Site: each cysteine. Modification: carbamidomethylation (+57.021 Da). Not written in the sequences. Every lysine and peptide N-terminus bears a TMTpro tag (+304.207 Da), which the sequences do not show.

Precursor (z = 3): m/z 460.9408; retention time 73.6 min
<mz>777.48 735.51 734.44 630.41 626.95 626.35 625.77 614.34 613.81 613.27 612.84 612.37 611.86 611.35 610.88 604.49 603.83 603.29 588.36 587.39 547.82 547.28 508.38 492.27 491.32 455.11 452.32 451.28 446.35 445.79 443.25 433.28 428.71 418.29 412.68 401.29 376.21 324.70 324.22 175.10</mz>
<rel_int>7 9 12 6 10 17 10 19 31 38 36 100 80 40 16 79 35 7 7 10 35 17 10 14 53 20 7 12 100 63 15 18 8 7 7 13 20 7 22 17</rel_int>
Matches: {"ADRFWIIR": "99%"}
PTMs: only the fixed ones; Error: +0.5 ppm; Share of listed intensity explained: 30%; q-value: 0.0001
Peak annotations:
* 175.10 = y1
* 324.22 = b3^2
* 376.21 = b1
* 401.29 = y3
* 445.79 = y6^2
* 455.11 = p-18^3
* 491.32 = b2
* 492.27 = b2 isotope
* 547.28 = b6^2
* 587.39 = y4
* 603.83 = b7^2
* 630.41 = b3-17
* 734.44 = y5
* 777.48 = b4-17

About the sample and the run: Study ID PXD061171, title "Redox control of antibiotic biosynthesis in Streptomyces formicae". Species of origin: Streptomyces formicae. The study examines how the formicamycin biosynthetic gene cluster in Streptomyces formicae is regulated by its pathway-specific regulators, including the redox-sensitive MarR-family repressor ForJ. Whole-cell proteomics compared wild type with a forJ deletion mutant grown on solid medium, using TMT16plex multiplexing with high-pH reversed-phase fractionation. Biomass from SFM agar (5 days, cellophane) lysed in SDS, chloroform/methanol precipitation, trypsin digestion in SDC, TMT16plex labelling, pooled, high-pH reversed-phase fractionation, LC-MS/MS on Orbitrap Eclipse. The sample: material: whole-cell biomass; medium: SFM agar; time: 5 days growth. The peptides result from digestion with trypsin. Instrument: Orbitrap Eclipse, CID. Fragment masses are of low resolution, good to about 0.5 m/z.